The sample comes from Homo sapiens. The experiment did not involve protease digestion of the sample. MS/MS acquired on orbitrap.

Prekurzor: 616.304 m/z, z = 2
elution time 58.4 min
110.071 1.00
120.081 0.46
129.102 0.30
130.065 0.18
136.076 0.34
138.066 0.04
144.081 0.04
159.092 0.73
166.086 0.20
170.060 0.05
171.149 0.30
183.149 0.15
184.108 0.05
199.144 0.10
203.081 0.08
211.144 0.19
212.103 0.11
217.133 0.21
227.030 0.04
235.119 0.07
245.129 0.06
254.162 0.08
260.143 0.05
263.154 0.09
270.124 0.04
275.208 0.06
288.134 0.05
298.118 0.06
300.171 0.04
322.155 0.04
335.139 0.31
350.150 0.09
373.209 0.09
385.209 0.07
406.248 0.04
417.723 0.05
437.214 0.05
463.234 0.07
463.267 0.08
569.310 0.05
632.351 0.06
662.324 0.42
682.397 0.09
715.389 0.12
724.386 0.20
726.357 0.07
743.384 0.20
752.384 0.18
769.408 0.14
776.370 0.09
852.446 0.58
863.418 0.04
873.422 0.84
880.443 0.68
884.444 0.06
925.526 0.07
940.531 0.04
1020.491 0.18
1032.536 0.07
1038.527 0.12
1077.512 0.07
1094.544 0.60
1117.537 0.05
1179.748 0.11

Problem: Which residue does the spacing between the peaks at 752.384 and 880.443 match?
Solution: gap=128.059; residue=glutamine (Q); residue mass=128.059

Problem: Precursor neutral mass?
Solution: Subtract 1.00728 from the m/z and multiply the result by 2: 1230.593 Da.

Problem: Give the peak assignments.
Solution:
mz,ion
110.071,immonium H
159.092,immonium W
880.443,b7
1094.544,y8
852.446,a7
120.081,immonium F
136.076,immonium Y
166.086,y1
743.384,int(PRPTYQ)
724.386,a6
752.384,b6
373.209,b3-H2O
235.119,b2
1077.512,y8-NH3
863.418,b7-NH3

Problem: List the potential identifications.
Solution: HPRPTYQWF [99%]
Likely co-fragmented peptide: LPFPNPERNF, charge 2, m/z 615.82; its peaks: b2 211.144, b5 569.310, y5 662.324, y6 776.370, y7 873.422, y8 1020.491, y9 1117.537